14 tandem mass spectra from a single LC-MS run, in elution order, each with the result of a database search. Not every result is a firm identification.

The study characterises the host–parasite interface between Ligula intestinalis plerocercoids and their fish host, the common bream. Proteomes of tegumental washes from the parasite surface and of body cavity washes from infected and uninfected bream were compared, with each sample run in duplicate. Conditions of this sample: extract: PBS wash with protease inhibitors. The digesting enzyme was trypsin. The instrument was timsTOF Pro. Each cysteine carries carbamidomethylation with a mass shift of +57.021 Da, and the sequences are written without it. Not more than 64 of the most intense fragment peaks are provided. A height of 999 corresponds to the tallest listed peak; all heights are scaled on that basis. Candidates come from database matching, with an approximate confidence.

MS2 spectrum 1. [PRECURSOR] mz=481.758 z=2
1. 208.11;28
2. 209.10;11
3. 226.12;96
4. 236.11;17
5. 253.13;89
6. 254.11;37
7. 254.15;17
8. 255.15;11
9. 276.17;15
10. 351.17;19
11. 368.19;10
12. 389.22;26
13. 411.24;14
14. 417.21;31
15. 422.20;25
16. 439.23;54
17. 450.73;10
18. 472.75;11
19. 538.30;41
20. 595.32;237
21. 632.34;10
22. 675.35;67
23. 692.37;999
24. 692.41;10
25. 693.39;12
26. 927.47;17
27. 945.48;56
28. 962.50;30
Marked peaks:
  276.17 y(2) +TR
  439.23 y(3) +Y
  538.30 y(4) +V
  595.32 y(5) +G
  692.37 y(6) +P
  368.19 b(3) +[+27.9949]-NKP
  422.20 y(3)-NH3
  675.35 y(6)-NH3
  253.13 b(2)-H2O
  254.11 b(2)-NH3
  472.75 precursor-H2O++
  962.50 precursor
  417.21 int(PGVY)
Peptide call: [+27.9949]-NKPGVYTR (fairly confident, 85%); or something unlisted (doubtful, 15%)
PTMs: formylation on the N-terminus; Molecular formula: C42H67N13O13; Cleavages seen: 5 of 7; Residues the ladder does not order: N1-K2, T7-R8

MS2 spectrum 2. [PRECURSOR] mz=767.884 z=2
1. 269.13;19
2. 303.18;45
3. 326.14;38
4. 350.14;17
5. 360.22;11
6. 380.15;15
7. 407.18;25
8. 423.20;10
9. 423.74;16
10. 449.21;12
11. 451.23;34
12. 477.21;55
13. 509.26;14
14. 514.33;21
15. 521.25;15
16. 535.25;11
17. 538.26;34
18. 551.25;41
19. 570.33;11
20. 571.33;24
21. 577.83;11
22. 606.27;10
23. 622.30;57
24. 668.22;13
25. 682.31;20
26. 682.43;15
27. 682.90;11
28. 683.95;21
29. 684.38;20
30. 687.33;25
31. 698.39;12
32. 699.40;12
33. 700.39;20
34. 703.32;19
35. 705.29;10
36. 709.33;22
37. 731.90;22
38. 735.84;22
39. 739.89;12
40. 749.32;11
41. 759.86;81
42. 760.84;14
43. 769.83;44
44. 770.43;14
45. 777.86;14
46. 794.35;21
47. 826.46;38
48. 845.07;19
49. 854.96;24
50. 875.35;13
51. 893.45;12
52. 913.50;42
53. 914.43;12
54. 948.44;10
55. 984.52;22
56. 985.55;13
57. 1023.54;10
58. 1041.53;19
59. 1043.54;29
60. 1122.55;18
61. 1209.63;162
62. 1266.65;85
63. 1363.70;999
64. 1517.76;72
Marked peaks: none
Peptide call: unidentified

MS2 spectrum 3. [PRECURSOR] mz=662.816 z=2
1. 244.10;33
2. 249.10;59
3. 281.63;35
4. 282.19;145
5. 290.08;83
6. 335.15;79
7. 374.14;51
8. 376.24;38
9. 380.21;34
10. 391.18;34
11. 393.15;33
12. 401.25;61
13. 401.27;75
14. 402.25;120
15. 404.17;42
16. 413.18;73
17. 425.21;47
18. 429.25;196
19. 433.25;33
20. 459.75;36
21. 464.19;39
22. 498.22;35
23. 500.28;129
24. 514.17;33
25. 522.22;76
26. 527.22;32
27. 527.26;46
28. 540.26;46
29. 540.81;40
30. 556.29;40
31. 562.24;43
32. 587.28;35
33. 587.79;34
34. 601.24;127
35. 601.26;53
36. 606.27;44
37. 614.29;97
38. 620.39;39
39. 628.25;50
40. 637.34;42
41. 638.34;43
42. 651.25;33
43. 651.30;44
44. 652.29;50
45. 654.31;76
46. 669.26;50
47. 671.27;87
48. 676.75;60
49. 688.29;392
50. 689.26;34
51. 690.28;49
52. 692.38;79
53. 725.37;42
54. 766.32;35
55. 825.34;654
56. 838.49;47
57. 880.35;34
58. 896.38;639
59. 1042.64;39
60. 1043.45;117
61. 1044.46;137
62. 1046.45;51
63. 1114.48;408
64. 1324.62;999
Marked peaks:
  335.15 y(2) +CR
  464.19 y(3) +E
  601.24 y(4) +H
  688.29 y(5) +S
  825.34 y(6) +H
  413.18 y(6)++
  896.38 y(7) +A
  1043.45 y(8) +F
  522.22 y(8)++
  1114.48 y(9) +A
  614.29 y(10)++ +L
  282.19 b(3) +PLA
  429.25 b(4) +F
  500.28 b(5) +A
  637.34 b(6) +H
  404.17 y(6)-H2O++
  401.25 a(4)
  654.31 precursor-NH3++
  1324.62 precursor
  514.17 int(SHEC)
  1044.46 y(8) isotope
Peptide call: PLAFAHSHECR (confident, 99%)
PTMs: only the fixed ones; Molecular formula: C57H85N19O16S; Cleavages seen: 9 of 10; Residues the ladder does not order: C10-R11

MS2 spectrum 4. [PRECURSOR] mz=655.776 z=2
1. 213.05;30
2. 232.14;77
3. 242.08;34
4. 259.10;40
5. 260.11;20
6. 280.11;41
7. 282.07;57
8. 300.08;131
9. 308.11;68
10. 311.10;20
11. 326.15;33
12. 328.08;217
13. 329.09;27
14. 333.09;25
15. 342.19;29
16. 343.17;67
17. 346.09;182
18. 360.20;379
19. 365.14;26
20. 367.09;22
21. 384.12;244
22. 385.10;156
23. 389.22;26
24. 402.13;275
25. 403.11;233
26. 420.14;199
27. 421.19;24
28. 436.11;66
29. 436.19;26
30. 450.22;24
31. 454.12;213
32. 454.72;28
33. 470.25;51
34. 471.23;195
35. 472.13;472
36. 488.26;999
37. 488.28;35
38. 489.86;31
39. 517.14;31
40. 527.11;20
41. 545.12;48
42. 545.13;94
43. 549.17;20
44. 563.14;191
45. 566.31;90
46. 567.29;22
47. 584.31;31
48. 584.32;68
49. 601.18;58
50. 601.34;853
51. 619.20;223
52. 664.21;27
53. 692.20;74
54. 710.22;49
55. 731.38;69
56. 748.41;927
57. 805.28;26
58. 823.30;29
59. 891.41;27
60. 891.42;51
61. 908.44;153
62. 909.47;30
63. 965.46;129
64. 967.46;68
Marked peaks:
  232.14 y(2) +GR
  360.20 y(3) +Q
  488.26 y(4) +Q
  601.34 y(5) +I
  748.41 y(6) +F
  908.44 y(7) +C
  454.72 y(7)++
  965.46 y(8) +G
  346.09 b(3) +[+27.9949]-DSD
  403.11 b(4) +G
  563.14 b(5) +C
  710.22 b(6) +F
  823.30 b(7) +I
  343.17 y(3)-NH3
  470.25 y(4)-H2O
  471.23 y(4)-NH3
  584.32 y(5)-NH3
  731.38 y(6)-NH3
  891.41 y(7)-NH3
  213.05 b(2)-H2O
  328.08 b(3)-H2O
  385.10 b(4)-H2O
  545.13 b(5)-H2O
  692.20 b(6)-H2O
  805.28 b(7)-H2O
  280.11 int(CF-CO)
  308.11 int(CF)
  333.09 int(DGC)
  421.19 int(CFI)
Peptide call: [+27.9949]-DSDGCFIQQGR (fairly confident, 85%); or something unlisted (doubtful, 15%)
PTMs: formylation on the N-terminus; Molecular formula: C52H79N17O21S; Cleavages seen: 7 of 10; Residues the ladder does not order: D1-D3, G10-R11

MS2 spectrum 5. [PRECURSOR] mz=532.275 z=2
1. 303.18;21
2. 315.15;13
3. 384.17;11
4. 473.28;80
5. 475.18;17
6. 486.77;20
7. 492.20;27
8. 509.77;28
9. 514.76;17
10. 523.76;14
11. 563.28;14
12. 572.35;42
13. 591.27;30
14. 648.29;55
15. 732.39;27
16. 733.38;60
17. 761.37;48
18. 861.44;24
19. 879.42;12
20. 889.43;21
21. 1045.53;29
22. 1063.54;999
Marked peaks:
  303.18 y(2) +QR
  473.28 y(4) +GL
  572.35 y(5) +V
  732.39 y(6) +C
  492.20 b(3) +[+27.9949]-RFC
  591.27 b(4) +V
  648.29 b(5) +G
  761.37 b(6) +L
  889.43 b(7) +Q
  315.15 b(2)-NH3
  475.18 b(3)-NH3
  563.28 a(4)
  733.38 a(6)
  861.44 a(7)
  523.76 precursor-NH3++
  1063.54 precursor
Peptide call: [+27.9949]-RFCVGLQR (fairly confident, 85%); or something unlisted (doubtful, 15%)
PTMs: formylation on the N-terminus; Molecular formula: C45H74N16O12S; Cleavages seen: 6 of 7; Residues the ladder does not order: R1-F2

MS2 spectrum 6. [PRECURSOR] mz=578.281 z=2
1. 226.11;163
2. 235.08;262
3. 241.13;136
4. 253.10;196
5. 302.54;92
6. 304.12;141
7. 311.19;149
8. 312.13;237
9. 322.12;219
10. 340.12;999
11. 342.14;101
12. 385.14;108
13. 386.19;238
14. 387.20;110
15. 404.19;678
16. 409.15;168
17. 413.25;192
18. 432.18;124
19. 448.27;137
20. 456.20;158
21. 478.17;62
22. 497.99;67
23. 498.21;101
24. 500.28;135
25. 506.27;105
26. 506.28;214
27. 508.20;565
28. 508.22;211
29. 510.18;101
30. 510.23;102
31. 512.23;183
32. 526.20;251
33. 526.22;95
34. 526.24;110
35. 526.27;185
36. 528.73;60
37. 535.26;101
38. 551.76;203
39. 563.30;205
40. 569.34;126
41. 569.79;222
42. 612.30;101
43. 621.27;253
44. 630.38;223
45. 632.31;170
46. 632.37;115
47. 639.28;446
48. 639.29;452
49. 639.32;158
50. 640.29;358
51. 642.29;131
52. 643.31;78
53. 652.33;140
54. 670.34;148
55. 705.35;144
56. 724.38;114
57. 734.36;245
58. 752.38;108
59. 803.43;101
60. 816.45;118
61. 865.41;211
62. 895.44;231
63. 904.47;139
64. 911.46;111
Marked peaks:
  404.19 y(3) +CPK
  816.45 y(6) +WLL
  340.12 b(3) +[+27.9949]-SHS
  526.20 b(4) +W
  639.29 b(5) +L
  752.38 b(6) +L
  386.19 y(3)-H2O
  235.08 b(2)-H2O
  322.12 b(3)-H2O
  508.20 b(4)-H2O
  621.27 b(5)-H2O
  734.36 b(6)-H2O
  312.13 a(3)
  498.21 a(4)
  724.38 a(6)
  387.20 int(SWL)
  413.25 int(WLL)
Peptide call: [+27.9949]-SHSWLLCPK (fairly confident, 85%); or something unlisted (doubtful, 15%)
PTMs: formylation on the N-terminus; Molecular formula: C52H78N14O14S; Cleavages seen: 4 of 8; Residues the ladder does not order: S1-S3, C7-K9

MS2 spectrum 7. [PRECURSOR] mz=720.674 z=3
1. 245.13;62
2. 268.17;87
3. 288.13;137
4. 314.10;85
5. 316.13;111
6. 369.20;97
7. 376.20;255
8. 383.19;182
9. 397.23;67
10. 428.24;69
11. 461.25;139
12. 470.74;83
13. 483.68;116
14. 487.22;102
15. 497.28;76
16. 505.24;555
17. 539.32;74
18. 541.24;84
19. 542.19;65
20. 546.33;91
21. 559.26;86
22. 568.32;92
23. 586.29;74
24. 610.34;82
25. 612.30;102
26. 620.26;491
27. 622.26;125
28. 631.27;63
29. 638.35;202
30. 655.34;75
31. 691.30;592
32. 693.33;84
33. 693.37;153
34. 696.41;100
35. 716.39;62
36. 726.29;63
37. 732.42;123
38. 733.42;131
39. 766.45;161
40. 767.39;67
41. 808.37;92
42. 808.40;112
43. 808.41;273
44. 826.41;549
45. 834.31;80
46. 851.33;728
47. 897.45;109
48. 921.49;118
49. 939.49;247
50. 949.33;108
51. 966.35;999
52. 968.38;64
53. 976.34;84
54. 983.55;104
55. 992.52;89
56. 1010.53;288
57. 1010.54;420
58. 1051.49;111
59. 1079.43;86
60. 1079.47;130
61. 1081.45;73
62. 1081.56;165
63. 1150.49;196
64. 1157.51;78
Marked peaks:
  376.20 y(3) +SNR
  505.24 y(4) +E
  620.26 y(5) +N[+0.9840]
  691.30 y(6) +A
  851.33 y(7) +C
  966.35 y(8) +D
  483.68 y(8)++
  1079.43 y(9) +I
  1150.49 y(10) +A
  316.13 b(2) +EW
  612.30 b(5) +KPA
  826.41 b(7) +VD
  939.49 b(8) +L
  1010.53 b(9) +A
  1081.56 b(10) +A
  655.34 b(12)++ +ID
  487.22 y(4)-H2O
  834.31 y(7)-NH3
  949.33 y(8)-NH3
  693.37 b(6)-H2O
  808.40 b(7)-H2O
  921.49 b(8)-H2O
  461.25 b(8)-H2O++
  992.52 b(9)-H2O
  288.13 a(2)
  268.17 int(PAV)
  383.19 int(PAVD)
Peptide call: EWKPAVDLAAIDCAN[+0.9840]ESNR (confident, 99%)
PTMs: deamidation on N15; Molecular formula: C91H142N26O33S; Cleavages seen: 12 of 18; Residues the ladder does not order: E1-W2, K3-A5, V6-D7, S17-R19

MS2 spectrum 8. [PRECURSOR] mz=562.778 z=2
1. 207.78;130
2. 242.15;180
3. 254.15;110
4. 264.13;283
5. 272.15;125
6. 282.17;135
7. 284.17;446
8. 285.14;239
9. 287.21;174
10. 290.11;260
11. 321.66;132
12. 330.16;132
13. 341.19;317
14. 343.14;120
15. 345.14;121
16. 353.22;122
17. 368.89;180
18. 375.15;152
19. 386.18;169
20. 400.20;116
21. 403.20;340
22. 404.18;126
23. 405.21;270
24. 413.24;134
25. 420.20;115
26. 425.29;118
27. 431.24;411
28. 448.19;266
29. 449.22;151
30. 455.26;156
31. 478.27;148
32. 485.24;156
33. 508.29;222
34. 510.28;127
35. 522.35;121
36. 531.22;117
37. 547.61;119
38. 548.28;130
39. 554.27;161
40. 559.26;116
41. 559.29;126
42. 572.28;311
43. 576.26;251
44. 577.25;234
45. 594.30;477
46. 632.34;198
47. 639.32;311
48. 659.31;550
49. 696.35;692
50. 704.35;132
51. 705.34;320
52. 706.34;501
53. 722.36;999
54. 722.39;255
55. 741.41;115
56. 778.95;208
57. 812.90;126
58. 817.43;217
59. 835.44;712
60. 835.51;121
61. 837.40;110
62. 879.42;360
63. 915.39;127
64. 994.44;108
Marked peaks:
  284.17 y(2) +HK
  431.24 y(3) +F
  594.30 y(4) +Y
  722.36 y(5) +Q
  835.44 y(6) +L
  290.11 b(2) +[+27.9949]-NF
  403.20 b(3) +L
  705.34 y(5)-NH3
  386.18 b(3)-NH3
  554.27 precursor-NH3++
Peptide call: [+27.9949]-NFLQYFHK (tentative, 45%); or [+27.9949]-NFIQYFHK (tentative, 45%); or something unlisted (doubtful, 10%)

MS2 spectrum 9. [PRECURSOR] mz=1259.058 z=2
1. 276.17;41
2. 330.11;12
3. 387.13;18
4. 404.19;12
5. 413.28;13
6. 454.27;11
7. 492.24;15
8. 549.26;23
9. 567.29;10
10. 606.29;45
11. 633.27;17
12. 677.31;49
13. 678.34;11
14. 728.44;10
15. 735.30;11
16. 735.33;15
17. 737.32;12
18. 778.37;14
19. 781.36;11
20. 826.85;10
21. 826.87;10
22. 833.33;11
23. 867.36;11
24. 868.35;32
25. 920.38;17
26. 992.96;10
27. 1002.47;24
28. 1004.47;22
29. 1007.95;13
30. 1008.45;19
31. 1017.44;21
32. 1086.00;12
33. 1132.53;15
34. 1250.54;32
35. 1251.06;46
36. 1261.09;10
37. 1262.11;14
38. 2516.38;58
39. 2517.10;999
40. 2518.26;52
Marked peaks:
  492.24 y(4)
  549.26 y(5) +G
  606.29 y(6) +G
  677.31 y(7) +A
  778.37 y(8) +T
  1002.47 y(10) +SH
  781.36 y(15)-H2O++
  1004.47 y(19)-H2O++
Peptide call: DSMGVFIDAGLMFESHTAGGTESR isolated at M+2 (fairly confident, 90%)
PTMs: none; Molecular formula: C106H163N29O38S2; Cleavages seen: 6 of 23; Residues the ladder does not order: D1-E14, S15-H16, T21-R24

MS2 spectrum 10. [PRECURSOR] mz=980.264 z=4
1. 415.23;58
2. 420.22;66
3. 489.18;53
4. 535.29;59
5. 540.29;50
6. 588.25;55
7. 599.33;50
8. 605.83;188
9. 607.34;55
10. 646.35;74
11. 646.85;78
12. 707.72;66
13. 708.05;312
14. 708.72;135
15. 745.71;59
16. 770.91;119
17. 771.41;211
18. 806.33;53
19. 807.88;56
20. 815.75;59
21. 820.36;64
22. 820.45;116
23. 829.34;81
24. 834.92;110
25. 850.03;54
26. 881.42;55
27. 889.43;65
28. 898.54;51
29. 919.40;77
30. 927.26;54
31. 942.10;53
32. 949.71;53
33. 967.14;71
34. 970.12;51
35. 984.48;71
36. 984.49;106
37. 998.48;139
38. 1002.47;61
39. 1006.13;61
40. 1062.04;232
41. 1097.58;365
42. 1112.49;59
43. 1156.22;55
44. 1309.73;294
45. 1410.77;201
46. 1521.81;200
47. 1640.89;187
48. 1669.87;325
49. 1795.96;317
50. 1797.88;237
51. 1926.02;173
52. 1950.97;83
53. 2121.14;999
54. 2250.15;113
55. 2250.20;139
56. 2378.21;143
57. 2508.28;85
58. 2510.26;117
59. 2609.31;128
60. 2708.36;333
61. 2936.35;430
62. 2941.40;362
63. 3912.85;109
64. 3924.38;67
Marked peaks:
  770.91 y(14)++
  820.45 y(15)++ +V
  1795.96 y(17) +GV
  599.33 y(17)+++
  2121.14 y(20) +PVE
  707.72 y(20)+++
  2250.20 y(21) +E
  2508.28 y(23) +EE
  2609.31 y(24) +T
  2708.36 y(25) +V
  415.23 b(5)
  984.49 b(10)
  1097.58 b(11) +I
  605.83 b(12)++ +I
  1309.73 b(13) +V
  1410.77 b(14) +T
  834.92 b(16)++ +EE
  1797.88 b(17) +E
  1062.04 b(20)++ +PVE
  2378.21 b(23) +GVV
  540.29 b(11)-H2O++
  646.35 b(13)-H2O++
  646.85 b(13)-NH3++
  1521.81 b(15)-H2O
  489.18 int(TEEE)
  771.41 y(14)++ isotope
Peptide call: KGASAPWTGQIIVTEEEPVEGVVP[+15.9949]GRPQELSVIEATK (doubtful, 35%); or something unlisted (leaning, 65%)

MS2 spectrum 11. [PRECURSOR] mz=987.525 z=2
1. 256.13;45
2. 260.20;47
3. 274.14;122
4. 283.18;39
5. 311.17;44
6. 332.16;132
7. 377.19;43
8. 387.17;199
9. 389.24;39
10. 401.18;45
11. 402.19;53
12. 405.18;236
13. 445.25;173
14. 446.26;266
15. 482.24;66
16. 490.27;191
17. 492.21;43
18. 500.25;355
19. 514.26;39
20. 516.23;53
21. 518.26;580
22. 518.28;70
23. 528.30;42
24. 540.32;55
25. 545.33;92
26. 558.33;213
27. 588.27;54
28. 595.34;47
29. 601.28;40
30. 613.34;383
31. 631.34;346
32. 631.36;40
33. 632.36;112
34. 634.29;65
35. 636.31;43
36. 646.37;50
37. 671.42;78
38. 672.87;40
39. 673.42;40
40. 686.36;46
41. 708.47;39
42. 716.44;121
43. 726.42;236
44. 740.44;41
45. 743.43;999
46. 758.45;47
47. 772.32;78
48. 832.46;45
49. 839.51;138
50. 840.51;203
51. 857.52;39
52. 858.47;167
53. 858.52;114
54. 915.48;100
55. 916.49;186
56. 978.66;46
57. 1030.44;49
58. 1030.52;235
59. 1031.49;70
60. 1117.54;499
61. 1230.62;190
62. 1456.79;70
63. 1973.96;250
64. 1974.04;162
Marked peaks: none
Peptide call: not identified

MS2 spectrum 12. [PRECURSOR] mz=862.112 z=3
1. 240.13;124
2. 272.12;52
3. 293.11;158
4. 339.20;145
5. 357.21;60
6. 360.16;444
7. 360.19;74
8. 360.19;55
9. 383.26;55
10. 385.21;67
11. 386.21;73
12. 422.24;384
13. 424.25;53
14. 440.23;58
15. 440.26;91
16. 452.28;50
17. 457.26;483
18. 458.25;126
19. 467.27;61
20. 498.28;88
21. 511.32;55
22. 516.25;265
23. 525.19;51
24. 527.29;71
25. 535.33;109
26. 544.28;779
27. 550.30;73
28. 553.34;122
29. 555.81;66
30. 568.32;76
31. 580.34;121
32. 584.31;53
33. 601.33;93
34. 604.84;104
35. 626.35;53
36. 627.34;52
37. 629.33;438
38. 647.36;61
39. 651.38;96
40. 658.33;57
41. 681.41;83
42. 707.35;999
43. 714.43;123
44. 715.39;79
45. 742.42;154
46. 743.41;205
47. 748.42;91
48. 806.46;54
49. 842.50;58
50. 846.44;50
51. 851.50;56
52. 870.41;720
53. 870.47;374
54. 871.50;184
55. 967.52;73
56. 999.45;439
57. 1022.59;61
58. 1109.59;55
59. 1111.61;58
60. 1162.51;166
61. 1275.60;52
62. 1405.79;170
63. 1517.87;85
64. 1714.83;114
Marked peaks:
  360.19 y(3) +NAR
  457.26 y(4) +P
  544.28 y(5) +S
  707.35 y(6) +Y
  870.41 y(7) +Y
  999.45 y(8) +E
  1162.51 y(9) +Y
  1275.60 y(10) +I
  1714.83 y(15)
  360.16 b(3) +MLN[+0.9840]
  516.25 b(5) +VG
  629.33 b(6) +L
  742.42 b(7) +L
  870.47 b(8) +Q
  967.52 b(9) +P
  1109.59 b(11) +AA
  440.23 y(4)-NH3
  1405.79 b(14)-NH3
  601.33 a(6)
  240.13 int(PAA)
  272.12 int(N[+0.9840]VG)
  293.11 int(YE)
  339.20 int(LQP)
  383.26 int(VGLL)
  553.34 int(PAAVTI)
Peptide call: MLN[+0.9840]VGLLQPAAVTIYEYYSPNAR (fairly confident, 95%)
PTMs: deamidation on N3; Molecular formula: C118H182N28O35S; Cleavages seen: 15 of 22; Residues the ladder does not order: M1-N3, V4-G5, V12-T13, N21-R23

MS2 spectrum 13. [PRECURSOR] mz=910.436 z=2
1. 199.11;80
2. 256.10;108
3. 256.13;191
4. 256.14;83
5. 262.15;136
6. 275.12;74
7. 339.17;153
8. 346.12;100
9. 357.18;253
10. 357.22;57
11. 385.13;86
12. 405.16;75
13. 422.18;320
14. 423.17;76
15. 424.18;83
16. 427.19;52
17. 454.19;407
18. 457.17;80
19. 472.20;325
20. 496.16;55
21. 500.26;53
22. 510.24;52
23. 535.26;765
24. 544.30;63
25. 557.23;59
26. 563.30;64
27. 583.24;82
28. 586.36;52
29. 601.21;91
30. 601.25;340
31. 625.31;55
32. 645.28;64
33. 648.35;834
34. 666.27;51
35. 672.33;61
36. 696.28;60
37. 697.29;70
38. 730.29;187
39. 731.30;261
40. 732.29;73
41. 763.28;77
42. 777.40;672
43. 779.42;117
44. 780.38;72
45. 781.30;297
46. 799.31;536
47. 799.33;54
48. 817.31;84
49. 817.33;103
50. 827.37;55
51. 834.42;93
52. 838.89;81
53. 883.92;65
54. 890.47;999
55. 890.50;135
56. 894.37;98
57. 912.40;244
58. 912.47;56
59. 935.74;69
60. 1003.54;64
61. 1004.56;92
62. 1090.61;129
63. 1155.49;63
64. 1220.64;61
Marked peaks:
  262.15 y(2) +SR
  422.18 y(3) +C
  535.26 y(4) +L
  648.35 y(5) +I
  777.40 y(6) +E
  890.47 y(7) +I
  1003.54 y(8) +L
  1090.61 y(9) +S
  199.11 b(2) +[+27.9949]-GL
  256.13 b(3) +G
  357.18 b(4) +T
  472.20 b(5) +D
  601.25 b(6) +E
  730.29 b(7) +E
  817.33 b(8) +S
  405.16 y(3)-NH3
  339.17 b(4)-H2O
  454.19 b(5)-H2O
  583.24 b(6)-H2O
  799.31 b(8)-H2O
  912.40 b(9)-H2O
  346.12 int(TDE)
Peptide call: [+27.9949]-GLGTDEESLIEILCSR (fairly confident, 90%)
PTMs: formylation on the N-terminus; Molecular formula: C75H126N20O30S; Cleavages seen: 13 of 15; Residues the ladder does not order: G1-L2, S15-R16

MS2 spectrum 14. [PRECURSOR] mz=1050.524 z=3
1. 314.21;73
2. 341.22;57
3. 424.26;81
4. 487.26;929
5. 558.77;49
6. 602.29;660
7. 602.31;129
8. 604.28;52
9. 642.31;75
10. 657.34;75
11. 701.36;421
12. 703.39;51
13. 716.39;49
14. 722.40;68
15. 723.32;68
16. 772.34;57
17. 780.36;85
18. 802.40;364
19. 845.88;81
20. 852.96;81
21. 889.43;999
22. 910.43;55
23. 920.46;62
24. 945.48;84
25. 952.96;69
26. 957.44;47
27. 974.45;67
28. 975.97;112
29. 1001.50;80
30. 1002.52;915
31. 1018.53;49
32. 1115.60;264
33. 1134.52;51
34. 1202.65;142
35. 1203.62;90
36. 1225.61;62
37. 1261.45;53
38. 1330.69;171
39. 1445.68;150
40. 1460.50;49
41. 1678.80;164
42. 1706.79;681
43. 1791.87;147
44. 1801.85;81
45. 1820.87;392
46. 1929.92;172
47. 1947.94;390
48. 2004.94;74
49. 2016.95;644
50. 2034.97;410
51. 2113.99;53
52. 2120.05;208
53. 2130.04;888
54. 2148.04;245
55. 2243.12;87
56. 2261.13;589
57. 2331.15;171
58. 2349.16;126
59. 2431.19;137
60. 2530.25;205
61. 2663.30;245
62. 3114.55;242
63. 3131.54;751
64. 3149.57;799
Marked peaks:
  487.26 y(4)
  602.29 y(5) +D
  701.36 y(6) +V
  802.40 y(7) +T
  889.43 y(8) +S
  1002.52 y(9) +I
  1115.60 y(10) +I
  1202.65 y(11) +S
  1330.69 y(12) +Q
  722.40 y(13)++ +I
  852.96 y(15)++ +NF
  703.39 b(6)
  945.48 b(8) +NQ
  1445.68 b(12)
  780.36 b(13)++ +N
  1706.79 b(14) +F
  910.43 b(15)++ +I
  1947.94 b(16) +Q
  2034.97 b(17) +S
  2148.04 b(18) +I
  2261.13 b(19) +I
  2663.30 b(23)
  657.34 y(12)-NH3++
  1801.85 b(15)-H2O
  1929.92 b(16)-H2O
  2016.95 b(17)-H2O
  2130.04 b(18)-H2O
  2243.12 b(19)-H2O
  2331.15 b(20)-NH3
  2431.19 b(21)-H2O
  2530.25 b(22)-H2O
  1678.80 a(14)
  2120.05 a(18)
  3149.57 precursor
  314.21 int(SII)
Peptide call: VTVFQQNQHYAENFIQSIISTVDP[+15.9949]AQR (leaning, 70%); or something unlisted (doubtful, 30%)